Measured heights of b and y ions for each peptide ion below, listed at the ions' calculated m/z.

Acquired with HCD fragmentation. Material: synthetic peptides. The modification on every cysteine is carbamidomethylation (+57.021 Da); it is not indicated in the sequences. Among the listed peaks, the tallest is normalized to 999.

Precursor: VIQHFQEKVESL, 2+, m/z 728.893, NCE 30
110.071 904 imm H
132.102 523 y1
219.134 738 y2
341.218 380 b3
348.177 404 y3
505.775 428 b8^2
555.309 904 b9^2
558.788 809 y9^2
619.830 999 b10^2
622.817 785 y10^2
625.346 666 b5
663.346 547 b11^2
882.447 975 b7
979.509 642 y8
1010.542 619 b8
1116.568 809 y9
1238.653 547 b10

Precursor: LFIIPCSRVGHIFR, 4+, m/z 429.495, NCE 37
175.119 360 y1
261.160 270 b2
322.187 100 y2
410.217 130 y10^3
435.271 80 y3
486.280 170 y8^2
566.296 460 y9^2
572.330 30 y4
614.822 999 y10^2
629.352 120 y5
671.364 140 y11^2
727.906 20 y12^2
728.420 100 y6

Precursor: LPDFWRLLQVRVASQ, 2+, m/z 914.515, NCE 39
147.076 400 y1
211.144 80 b2
234.108 230 y2
326.171 270 b3
473.239 90 b4
560.315 160 y5
585.359 70 y10^2
659.383 130 y6
712.912 100 b11^2
751.933 999 y12^2
787.442 220 y7
809.447 110 y13^2
815.420 100 b6
841.480 80 b14^2
900.526 340 y8
928.504 80 b7
1013.610 460 y9
1041.588 90 b8
1169.647 140 b9
1268.715 90 b10

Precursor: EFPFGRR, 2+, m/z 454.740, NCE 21
175.119 90 y1
277.118 70 b2
316.685 929 y5^2
388.242 20 y3
390.219 999 y6^2
535.310 40 y4
632.363 190 y5
734.362 60 b6

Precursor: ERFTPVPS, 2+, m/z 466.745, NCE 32
203.103 999 y2
267.637 10 b4^2
286.151 20 b2
302.171 30 y3
316.164 20 b5^2
534.267 180 b4
631.320 30 b5
730.388 549 b6

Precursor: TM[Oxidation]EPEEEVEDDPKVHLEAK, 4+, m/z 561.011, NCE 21
249.090 154 b2
378.133 154 b3
427.554 77 y11^3
460.577 230 y12^3
461.279 307 y8^2
503.591 77 y13^3
576.306 384 y10^2
604.228 230 b5
621.971 307 y16^3
640.828 999 y11^2
664.985 154 y17^3
690.362 615 y12^2
733.271 230 b6
754.883 230 y13^2
819.404 77 y14^2
862.313 384 b7

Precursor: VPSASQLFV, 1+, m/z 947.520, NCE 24
197.128 20 b2
265.155 10 y2
355.198 40 b4
442.230 70 b5
506.297 40 y4
570.288 340 b6
593.329 30 y5
664.366 40 y6
683.372 999 b7
751.398 20 y7
830.441 829 b8
848.451 170 y8

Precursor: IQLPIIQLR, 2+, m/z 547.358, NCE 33
175.119 20 y1
242.150 759 b2
355.234 100 b3
370.245 150 y6^2
416.262 20 y3
426.787 40 y7^2
452.287 10 b4
529.346 60 y4
565.371 10 b5
642.430 50 y5
739.482 999 y6
852.567 440 y7
980.625 20 y8

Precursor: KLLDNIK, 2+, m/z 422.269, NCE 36
147.113 729 y1
242.186 162 b2
260.197 405 y2
355.270 108 b3
374.240 486 y3
470.297 135 b4
489.267 567 y4
584.340 135 b5
602.351 999 y5
697.424 54 b6
715.435 810 y6

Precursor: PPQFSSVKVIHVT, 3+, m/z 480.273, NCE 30
110.071 170 imm H
120.066 90 y1
195.113 20 b2
219.134 100 y2
323.171 40 b3
348.724 30 y6^2
356.193 80 y3
436.237 10 b8^2
469.277 40 y4
470.240 30 b4
485.771 100 b9^2
542.313 140 b10^2
557.272 30 b5
558.824 20 y10^2
568.345 60 y5
610.843 999 b11^2
622.854 20 y11^2
644.304 90 b6
660.377 30 b12^2
671.380 180 y12^2
696.440 50 y6
743.372 60 b7
871.467 30 b8
969.573 20 y9
970.536 20 b9
1116.641 30 y10

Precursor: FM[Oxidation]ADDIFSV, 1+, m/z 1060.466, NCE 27
295.111 360 b2
352.187 70 y3
366.148 170 b3
465.271 10 y4
481.175 380 b4
580.298 10 y5
596.202 809 b5
709.286 999 b6
766.362 60 y7
856.355 480 b7
913.397 10 y8
943.387 190 b8

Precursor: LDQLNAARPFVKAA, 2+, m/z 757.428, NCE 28
161.092 100 y2
229.118 300 b2
289.187 430 y3
357.177 699 b3
388.255 50 y4
441.743 30 b8^2
470.261 180 b4
490.270 30 b9^2
563.804 80 b10^2
579.343 90 y11^2
584.304 50 b5
613.338 40 b11^2
632.377 170 y6
643.372 310 y12^2
655.341 150 b6
677.385 70 b12^2
712.904 999 b13^2
726.378 40 b7
788.478 110 y7
859.515 200 y8
882.479 390 b8
930.552 220 y9
1044.595 619 y10
1126.600 160 b10
1157.679 440 y11
1225.669 589 b11
1285.738 70 y12
1353.764 50 b12

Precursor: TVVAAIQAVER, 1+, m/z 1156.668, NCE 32
175.119 999 y1
300.192 200 b3
371.229 300 b4
442.266 559 b5
555.350 300 b6
602.326 230 y5
754.446 470 b8